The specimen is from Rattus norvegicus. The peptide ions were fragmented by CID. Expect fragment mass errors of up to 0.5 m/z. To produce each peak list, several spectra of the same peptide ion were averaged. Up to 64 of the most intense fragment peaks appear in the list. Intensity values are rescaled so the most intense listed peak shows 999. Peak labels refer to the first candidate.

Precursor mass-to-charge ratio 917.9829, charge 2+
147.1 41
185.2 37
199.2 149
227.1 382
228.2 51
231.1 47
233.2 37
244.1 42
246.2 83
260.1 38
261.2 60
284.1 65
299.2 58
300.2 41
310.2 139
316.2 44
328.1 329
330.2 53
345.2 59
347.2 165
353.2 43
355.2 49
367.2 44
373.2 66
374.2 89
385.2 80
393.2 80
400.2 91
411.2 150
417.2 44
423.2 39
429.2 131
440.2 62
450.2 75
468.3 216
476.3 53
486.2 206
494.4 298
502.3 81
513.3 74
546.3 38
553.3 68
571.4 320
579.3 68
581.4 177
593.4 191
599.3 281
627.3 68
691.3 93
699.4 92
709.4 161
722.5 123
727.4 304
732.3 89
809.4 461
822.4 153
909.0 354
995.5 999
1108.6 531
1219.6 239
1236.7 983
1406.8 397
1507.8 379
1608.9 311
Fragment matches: y1 at 147.1, y2 at 246.2, y3 at 347.2, y4 at 494.4, y5 at 593.4, y6 at 722.5, y7 at 809.4, y8 at 995.5, y9 at 1108.6, y10 at 1236.7, y12 at 1406.8, y13 at 1507.8, y14 at 1608.9, b2 at 227.1, b3 at 328.1, b4 at 429.2, b5 at 486.2, b6 at 599.3, b7 at 727.4, y3-NH3 at 330.2, y4-H2O at 476.3, y10-NH3 at 1219.6, b3-H2O at 310.2, b4-H2O at 411.2, b5-H2O at 468.3, b6-H2O at 581.4, b7-H2O at 709.4, b8-H2O at 822.4, a2 at 199.2, a6 at 571.4, a7 at 699.4, prec-H2O^2 at 909.0
Rank 1: PETTGIQIWSEVFTVK (0.99)
Calculated mass: 1833.9513 Da; Protein: Atlastin-3 (Atl3, Q0ZHH6); Position in protein: 114-129; Protein's organism: Rattus norvegicus; Order not fixed by the main ion series: P1-E2